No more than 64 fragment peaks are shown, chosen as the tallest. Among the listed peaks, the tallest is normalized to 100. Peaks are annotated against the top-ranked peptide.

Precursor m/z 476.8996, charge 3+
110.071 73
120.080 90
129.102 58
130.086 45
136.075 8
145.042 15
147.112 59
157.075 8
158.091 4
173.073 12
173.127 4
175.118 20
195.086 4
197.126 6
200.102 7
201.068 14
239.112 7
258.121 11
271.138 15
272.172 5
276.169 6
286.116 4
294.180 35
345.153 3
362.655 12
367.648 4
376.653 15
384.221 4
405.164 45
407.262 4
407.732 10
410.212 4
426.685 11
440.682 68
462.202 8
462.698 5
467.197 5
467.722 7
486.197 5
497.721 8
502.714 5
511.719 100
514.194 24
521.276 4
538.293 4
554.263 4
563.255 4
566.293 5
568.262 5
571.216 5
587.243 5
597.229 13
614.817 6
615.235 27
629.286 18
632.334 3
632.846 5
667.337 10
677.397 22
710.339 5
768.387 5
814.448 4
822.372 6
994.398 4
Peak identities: -
Proposed sequence: unknown
Neutral mass: 1427.677 Da

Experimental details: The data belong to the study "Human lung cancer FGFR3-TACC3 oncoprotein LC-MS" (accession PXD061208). In terms of species, the sample is from Homo sapiens. The sample: strain: A549; material: cell lysate immunoprecipitate; genotype: FGFR3 overexpression; extract: anti-FLAG immunoprecipitation. The peptides come from proteins digested with trypsin. Spectra were acquired by HCD fragmentation; the instrument was Orbitrap Exploris 480.